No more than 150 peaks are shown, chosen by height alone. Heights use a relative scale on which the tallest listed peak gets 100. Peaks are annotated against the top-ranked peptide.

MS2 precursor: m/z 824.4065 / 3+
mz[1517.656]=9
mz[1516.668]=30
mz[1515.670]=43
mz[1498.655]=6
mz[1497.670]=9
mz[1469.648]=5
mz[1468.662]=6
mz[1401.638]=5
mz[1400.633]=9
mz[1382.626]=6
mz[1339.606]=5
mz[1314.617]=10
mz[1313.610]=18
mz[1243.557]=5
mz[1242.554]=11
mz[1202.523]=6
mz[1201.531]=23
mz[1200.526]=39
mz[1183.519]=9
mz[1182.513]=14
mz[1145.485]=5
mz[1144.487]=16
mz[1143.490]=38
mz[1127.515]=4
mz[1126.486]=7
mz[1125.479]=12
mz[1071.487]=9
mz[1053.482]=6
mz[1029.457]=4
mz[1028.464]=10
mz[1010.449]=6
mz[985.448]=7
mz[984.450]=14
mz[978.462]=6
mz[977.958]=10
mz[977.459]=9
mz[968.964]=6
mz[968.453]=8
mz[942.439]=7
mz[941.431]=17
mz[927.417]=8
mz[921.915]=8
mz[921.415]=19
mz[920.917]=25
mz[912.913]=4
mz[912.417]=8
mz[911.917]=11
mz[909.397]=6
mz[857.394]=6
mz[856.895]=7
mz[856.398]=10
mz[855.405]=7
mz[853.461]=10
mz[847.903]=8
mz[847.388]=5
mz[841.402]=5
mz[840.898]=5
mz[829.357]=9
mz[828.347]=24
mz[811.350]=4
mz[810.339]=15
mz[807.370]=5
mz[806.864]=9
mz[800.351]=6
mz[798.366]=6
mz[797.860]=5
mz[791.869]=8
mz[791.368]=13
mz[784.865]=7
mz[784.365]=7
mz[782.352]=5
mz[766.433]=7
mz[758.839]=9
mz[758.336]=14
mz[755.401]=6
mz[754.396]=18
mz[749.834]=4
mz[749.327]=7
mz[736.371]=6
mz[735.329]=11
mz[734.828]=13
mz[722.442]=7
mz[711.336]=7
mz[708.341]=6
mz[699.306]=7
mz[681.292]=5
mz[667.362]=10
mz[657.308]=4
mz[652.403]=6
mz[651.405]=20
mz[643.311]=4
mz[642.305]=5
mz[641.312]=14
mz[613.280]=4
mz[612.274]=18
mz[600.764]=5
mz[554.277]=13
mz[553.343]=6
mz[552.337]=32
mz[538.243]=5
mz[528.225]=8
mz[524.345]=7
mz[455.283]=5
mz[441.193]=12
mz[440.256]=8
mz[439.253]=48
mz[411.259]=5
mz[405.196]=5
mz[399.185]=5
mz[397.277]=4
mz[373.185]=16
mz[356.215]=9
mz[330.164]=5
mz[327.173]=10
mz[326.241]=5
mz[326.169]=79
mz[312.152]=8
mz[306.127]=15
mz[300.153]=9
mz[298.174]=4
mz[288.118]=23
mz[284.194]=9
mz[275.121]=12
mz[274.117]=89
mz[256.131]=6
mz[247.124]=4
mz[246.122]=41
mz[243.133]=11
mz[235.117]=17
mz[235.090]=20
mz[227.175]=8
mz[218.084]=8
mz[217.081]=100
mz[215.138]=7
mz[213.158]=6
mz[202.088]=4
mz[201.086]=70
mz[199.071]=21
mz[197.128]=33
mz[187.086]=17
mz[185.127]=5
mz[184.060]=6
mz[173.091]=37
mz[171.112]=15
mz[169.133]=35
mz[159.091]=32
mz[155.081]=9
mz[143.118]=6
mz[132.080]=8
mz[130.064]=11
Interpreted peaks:
159.091  immonium W
217.081  y2-H2O
218.084  y2-H2O+i
235.090  y2
246.122  a2
247.124  a2+i
274.117  b2
275.121  b2+i
284.194  int LVA
288.118  y3-H2O
300.153  int VAE
306.127  y3
312.152  int DPV
326.169  int PVE
326.241  int LLV
327.173  int PVE+i
330.164  int SEL
356.215  int ELL
373.185  b3
397.277  int LLVA
399.185  int SDPV
405.196  y4
439.253  int PVEL
440.256  int PVEL+i
441.193  int DPVE
455.283  int VELL
552.337  int PVELL
553.343  int PVELL+i
600.764  b10²⁺
612.274  int PHTFE
613.280  int PHTFE+i
651.405  int PVELLV
652.403  int PVELLV+i
657.308  b11²⁺
699.306  int PHTFES
708.341  b6
749.327  b13-H2O²⁺
749.834  b13-H2O²⁺+i
758.336  b13²⁺
758.839  b13²⁺+i
797.860  b14-H2O²⁺
798.366  b14-H2O²⁺+i
806.864  b14²⁺
807.370  b14²⁺+i
847.388  b15-H2O²⁺
855.405  b7
856.398  b15²⁺
856.895  b15²⁺+i
857.394  b15²⁺+2i
911.917  b16-H2O²⁺
912.417  b16-H2O²⁺+i
912.913  b16-H2O²⁺+2i
920.917  b16²⁺
921.415  b16²⁺+i
921.915  b16²⁺+2i
968.453  b17-H2O²⁺
977.459  b17²⁺
977.958  b17²⁺+i
978.462  b17²⁺+2i
984.450  b8
985.448  b8+i
1053.482  b9-H2O
1071.487  b9
1182.513  b10-H2O
1183.519  b10-H2O+i
1200.526  b10
1201.531  b10+i
1313.610  b11
1314.617  b11+i
1382.626  b12-H2O
1400.633  b12
1401.638  b12+i
1515.670  b13
1516.668  b13+i
Plausible peptides:
- SWVPHTFESELSDPVELLVAES	high
Mods: none
Chemical formula: C112H167N25O38
Precursor mass error: +2.9 ppm
Share of listed intensity explained: 58%
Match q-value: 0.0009
Protein: Alpha-1B-glycoprotein (A1BG, P04217)
Residues: 474-495
Neutral mass: 2470.198 Da

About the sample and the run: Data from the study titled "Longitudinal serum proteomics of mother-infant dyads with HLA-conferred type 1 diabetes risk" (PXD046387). Species sampled: Homo sapiens. The enzyme used for digestion was trypsin. Instrument: Q Exactive HF; fragmentation: HCD.